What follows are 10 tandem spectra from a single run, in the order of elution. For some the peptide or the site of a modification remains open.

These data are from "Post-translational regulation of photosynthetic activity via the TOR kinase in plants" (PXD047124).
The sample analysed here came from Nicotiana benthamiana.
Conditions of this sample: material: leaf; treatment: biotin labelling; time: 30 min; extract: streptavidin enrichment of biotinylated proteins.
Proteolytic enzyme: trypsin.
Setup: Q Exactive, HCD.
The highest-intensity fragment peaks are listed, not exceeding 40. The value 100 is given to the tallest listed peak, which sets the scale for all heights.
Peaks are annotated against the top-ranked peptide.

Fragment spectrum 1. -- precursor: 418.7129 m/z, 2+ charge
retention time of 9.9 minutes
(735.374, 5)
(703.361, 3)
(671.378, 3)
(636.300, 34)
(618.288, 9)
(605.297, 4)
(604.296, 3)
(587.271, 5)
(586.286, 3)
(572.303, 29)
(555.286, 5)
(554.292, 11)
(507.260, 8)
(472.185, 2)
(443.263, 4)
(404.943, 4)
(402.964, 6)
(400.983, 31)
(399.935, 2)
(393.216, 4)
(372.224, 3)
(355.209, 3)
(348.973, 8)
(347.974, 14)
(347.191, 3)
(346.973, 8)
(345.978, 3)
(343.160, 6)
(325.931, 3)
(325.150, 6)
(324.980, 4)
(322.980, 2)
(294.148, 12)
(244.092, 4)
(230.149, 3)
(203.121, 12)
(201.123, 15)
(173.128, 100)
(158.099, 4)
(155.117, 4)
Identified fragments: [(173.13, "a2+"), (201.12, "b2+"), (230.15, "y2-CH4SO+"), (244.09, "int EN"), (294.15, "y2+"), (325.15, "int VEN-H2O"), (343.16, "int VEN"), (393.22, "y3+"), (443.26, "y4-CH4SO+"), (507.26, "y4+"), (572.30, "y5-CH4SO+"), (618.29, "y5-H2O+"), (636.30, "y5+"), (735.37, "y6+")]
Likeliest peptide: TVENVM[Oxidation]K
P(correct): 90%

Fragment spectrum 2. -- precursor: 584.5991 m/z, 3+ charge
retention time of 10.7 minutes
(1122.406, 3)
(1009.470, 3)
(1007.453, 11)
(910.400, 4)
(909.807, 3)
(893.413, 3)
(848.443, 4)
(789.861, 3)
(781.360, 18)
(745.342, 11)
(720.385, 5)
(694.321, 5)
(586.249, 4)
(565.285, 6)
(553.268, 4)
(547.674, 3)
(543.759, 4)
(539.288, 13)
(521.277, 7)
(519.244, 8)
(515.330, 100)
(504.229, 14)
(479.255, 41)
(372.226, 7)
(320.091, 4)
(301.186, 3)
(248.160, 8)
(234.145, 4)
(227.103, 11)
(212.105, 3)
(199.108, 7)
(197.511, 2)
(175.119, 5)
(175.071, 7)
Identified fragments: [(175.07, "b2+"), (248.16, "y2+"), (504.23, "y9++"), (519.24, "b5+"), (565.29, "y5+"), (694.32, "y6+"), (745.34, "b7+"), (781.36, "y7+"), (910.40, "y8+"), (1007.45, "y9+")]
Likeliest peptide: SSSKEPEPESETTDTK
P(correct): 99%

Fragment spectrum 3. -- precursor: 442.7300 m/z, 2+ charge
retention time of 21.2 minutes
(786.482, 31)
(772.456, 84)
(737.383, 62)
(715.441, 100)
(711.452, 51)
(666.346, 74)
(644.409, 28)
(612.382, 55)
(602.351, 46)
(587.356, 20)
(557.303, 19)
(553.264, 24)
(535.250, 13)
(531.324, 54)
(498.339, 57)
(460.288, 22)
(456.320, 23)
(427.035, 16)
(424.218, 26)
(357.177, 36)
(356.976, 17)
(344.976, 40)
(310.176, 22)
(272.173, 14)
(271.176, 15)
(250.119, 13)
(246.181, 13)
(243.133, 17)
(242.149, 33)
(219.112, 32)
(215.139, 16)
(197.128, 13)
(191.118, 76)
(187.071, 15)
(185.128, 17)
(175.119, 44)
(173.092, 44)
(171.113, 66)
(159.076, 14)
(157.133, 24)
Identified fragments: [(191.12, "a2+"), (219.11, "b2+"), (310.18, "y2+"), (357.18, "int LEN"), (424.22, "y3+"), (535.25, "y4-H2O+"), (553.26, "y4+"), (666.35, "y5+"), (737.38, "y6+")]
Likeliest peptide: FALENYK
P(correct): 95%

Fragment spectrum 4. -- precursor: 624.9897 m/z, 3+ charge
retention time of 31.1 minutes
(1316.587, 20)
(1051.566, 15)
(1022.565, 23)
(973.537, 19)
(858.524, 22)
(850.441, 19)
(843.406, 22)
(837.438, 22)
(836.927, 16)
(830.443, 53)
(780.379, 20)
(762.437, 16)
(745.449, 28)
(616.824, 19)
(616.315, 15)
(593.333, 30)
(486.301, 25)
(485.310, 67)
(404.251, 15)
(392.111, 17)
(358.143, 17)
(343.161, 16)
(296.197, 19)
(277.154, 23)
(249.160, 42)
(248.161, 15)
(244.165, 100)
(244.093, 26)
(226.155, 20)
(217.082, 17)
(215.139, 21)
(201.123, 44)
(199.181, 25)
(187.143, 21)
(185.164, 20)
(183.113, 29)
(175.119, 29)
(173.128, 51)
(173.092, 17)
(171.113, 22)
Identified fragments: [(173.13, "a2+"), (183.11, "b2-H2O+"), (201.12, "b2+"), (226.16, "y2-H2O+"), (244.17, "y2+"), (296.20, "b3-H2O+"), (780.38, "y13++"), (830.44, "y7+"), (836.93, "y14++")]
Likeliest peptide: VTLYQDSHVPDNFIPK
P(correct): 85%

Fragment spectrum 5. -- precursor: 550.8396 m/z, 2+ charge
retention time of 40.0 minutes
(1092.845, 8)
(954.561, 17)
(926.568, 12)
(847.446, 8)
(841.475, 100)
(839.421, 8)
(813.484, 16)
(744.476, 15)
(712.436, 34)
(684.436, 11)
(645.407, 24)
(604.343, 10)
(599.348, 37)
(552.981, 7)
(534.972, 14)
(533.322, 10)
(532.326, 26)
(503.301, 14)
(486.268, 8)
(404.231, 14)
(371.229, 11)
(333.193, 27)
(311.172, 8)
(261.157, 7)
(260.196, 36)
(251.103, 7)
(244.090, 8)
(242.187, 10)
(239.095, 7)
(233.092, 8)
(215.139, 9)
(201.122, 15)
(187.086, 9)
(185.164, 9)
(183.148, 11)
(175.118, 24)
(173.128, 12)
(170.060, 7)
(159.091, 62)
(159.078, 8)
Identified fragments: no ion series assigned
Likeliest peptide: no confident match

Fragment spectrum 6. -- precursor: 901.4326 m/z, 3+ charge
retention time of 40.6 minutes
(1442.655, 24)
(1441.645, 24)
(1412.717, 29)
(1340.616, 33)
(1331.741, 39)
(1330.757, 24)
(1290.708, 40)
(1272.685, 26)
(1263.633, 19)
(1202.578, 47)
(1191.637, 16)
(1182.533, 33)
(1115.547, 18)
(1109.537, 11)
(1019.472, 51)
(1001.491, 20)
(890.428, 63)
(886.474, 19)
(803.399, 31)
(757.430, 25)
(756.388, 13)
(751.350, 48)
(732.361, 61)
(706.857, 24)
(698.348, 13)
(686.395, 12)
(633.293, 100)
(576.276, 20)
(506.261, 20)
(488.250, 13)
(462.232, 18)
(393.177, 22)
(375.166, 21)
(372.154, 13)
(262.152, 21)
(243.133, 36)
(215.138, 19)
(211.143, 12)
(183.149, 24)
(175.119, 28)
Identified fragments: no ion series assigned
Likeliest peptide: unassigned

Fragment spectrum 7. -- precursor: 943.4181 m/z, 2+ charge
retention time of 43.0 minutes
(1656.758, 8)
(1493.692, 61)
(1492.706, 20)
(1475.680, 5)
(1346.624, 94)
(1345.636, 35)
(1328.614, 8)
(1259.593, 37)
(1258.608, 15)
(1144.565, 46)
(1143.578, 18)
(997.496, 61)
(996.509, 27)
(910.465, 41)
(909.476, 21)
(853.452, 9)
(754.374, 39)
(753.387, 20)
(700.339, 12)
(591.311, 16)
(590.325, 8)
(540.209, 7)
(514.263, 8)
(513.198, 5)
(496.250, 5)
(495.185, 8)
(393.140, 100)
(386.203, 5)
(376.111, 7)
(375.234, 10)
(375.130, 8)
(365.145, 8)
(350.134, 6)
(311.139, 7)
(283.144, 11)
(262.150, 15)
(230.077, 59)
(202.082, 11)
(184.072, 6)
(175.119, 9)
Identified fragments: no ion series assigned
Likeliest peptide: not identified

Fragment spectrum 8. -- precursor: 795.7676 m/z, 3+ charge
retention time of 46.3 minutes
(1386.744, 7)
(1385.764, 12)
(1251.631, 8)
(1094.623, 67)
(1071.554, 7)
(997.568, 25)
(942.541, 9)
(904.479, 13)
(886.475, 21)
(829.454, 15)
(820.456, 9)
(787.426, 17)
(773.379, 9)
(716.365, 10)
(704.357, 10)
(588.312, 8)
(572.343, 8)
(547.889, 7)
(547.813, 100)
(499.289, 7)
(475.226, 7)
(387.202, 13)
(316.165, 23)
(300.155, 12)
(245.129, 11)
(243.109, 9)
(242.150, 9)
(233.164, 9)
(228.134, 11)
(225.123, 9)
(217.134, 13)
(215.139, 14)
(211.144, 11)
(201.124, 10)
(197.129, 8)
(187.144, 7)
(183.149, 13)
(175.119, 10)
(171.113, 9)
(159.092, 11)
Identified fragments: no ion series assigned
Likeliest peptide: no reliable match

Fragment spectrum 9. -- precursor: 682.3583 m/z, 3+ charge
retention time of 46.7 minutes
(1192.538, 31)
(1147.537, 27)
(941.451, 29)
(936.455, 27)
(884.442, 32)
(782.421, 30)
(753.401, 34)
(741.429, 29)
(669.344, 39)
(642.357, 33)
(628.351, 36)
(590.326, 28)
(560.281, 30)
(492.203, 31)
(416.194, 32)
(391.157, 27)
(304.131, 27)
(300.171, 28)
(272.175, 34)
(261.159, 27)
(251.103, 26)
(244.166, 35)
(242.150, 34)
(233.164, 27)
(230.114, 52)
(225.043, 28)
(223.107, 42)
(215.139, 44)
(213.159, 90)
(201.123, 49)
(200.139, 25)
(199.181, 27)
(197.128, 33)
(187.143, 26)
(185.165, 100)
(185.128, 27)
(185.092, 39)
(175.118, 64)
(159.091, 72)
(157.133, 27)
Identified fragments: no ion series assigned
Likeliest peptide: unassigned

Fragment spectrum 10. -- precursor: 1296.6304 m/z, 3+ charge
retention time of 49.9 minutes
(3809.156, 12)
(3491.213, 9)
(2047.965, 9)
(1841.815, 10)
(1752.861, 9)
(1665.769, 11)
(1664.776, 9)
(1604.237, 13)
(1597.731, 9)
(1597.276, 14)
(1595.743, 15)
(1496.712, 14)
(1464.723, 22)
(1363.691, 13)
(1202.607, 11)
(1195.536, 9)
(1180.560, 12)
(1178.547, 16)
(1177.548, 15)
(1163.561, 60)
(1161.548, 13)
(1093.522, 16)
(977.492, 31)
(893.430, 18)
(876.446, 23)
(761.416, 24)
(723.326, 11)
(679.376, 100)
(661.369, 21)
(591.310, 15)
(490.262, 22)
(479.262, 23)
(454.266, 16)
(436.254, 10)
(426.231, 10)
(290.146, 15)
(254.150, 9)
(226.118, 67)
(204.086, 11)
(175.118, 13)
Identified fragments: no ion series assigned
Likeliest peptide: no confident match